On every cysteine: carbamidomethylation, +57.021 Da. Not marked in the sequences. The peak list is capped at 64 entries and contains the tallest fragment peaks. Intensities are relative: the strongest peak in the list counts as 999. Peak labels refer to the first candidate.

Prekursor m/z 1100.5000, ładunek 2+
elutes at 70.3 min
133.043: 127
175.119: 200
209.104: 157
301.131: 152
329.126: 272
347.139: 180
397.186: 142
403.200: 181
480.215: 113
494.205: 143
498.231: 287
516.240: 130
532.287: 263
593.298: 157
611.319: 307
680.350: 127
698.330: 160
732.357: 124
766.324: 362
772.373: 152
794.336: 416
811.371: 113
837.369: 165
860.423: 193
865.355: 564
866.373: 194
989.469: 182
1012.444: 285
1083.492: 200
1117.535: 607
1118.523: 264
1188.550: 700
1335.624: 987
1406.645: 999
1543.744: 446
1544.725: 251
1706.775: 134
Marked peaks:
y1 +R 175.119
y5 532.287
y7 +AE 732.357
y8 +Q 860.423
y9 +E 989.469
y11 +GA 1117.535
y12 +A 1188.550
y13 +F 1335.624
y14 +A 1406.645
y15 +H 1543.744
y15 2+ 772.373
y16 +Y 1706.775
b3 +VSC 347.139
b4 +F 494.205
b6 +YH 794.336
b7 +A 865.355
b8 +F 1012.444
b9 +A 1083.492
b3-H2O 329.126
a7 837.369
internal HA 209.104
internal YH 301.131
imm. C(cam) 133.043
Putative peptide: VSCFYHAFAGAEQAETAANR
Certainty: very strong, 99%
Modified residues: only the fixed ones
Precursor mass error: +2.3 ppm
Intensity explained: 73%
Specificity: one end was not made by the enzyme
Residues whose order the peaks leave open: V1-C3, G10-A11, A14-E15, T16-N19

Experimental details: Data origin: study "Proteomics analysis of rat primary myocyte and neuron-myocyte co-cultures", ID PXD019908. The sample originates from Rattus norvegicus. Conditions of this sample: material: neonatal cardiomyocyte and sympathetic neuron co-culture cells; treatment: co-culture with sympathetic stellate neurons. The proteins underwent trypsin digestion. The measurements were made on Q Exactive.